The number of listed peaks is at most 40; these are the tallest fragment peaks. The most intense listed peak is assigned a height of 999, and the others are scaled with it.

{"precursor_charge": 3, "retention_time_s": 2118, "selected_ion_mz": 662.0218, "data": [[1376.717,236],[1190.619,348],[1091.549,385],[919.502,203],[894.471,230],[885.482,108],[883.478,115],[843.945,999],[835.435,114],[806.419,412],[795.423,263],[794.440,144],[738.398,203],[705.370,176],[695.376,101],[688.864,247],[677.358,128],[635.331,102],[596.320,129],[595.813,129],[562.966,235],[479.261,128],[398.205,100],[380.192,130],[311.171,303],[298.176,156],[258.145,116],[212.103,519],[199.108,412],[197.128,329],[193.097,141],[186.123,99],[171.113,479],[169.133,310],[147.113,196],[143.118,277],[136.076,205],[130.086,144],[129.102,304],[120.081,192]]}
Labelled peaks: y1 at 147.113; y5 at 705.370; y6 at 806.419; y7 at 919.502; y8 at 1091.549; y9 at 1190.619; y9++ at 595.813; y11 at 1376.717; y11++ at 688.864; y12++ at 738.398; y13++ at 795.423; y14++ at 843.945; y14+++ at 562.966; y15++ at 894.471; b2 at 197.128; b3 at 298.176; b7 at 695.376; b8 at 794.440; y1-H2O at 129.102; y1-NH3 at 130.086; y2-H2O at 258.145; y14-NH3++ at 835.435; b7-H2O at 677.358; a2 at 169.133; internal PT-CO at 171.113; internal PT at 199.108; internal PN at 212.103; internal PNV at 311.171; internal PNVS at 398.205; y9++ isotope at 596.320
Peptide candidates: {"VPTPNVSVVD(cam)LTC(cam)RLEK": 0.90}
PTMs: carbamidomethylation on D10 and carbamidomethylation on C13 | Formula: C85H146N24O28S | Mass error: -1.2 ppm | Explained intensity: 84% | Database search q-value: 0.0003 | Precursor neutral mass: 1983.044 Da | Stretches of unproven order: V1-P2, C13-E16

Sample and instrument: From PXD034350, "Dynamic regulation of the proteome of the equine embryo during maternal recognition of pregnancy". The origin of the sample is Equus caballus. Sample conditions: material: embryo (conceptus). The protease used was trypsin. Fragment spectra were generated by HCD and measured on Q Exactive HF.